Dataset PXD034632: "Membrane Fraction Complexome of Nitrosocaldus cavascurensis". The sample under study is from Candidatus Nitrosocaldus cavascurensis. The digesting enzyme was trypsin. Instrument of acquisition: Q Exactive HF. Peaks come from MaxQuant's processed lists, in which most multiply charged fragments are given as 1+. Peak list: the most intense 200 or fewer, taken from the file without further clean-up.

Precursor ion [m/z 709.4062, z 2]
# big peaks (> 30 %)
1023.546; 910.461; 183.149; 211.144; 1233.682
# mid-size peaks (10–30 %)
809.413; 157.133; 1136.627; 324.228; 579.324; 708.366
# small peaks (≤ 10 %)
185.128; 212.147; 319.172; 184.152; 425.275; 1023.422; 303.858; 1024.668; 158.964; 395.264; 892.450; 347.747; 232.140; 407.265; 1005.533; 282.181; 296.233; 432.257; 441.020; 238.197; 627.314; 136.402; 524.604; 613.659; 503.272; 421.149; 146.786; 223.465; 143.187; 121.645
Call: AIPIITTEFLSGR
Probability correct: 99%
Theoretical neutral mass: 1416.7977 Da
Mass error: +0.1 ppm
Share of listed intensity explained: 90%
Backbone bonds with an ion: 9 of 12
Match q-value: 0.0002
Species: Candidatus Nitrosocaldus
Residues the ladder does not order: A1-I2, T7-E8, G12-R13
Labelled peaks:
y2 232.140
y3 319.172
y4 432.257
y5 579.324
y7 809.413
y8 910.461
y9 1023.546
y10 1136.627
y11 1233.682
b2 185.128
b3 282.181
b4 395.264
y8-H2O 892.450
y9-H2O 1005.533
y9-H2O++ 503.272
a2 157.133
IP-CO internal 183.149
IP internal 211.144
IPI internal 324.228
PIIT internal 425.275
IP-CO internal 13C 184.152
IP internal 13C 212.147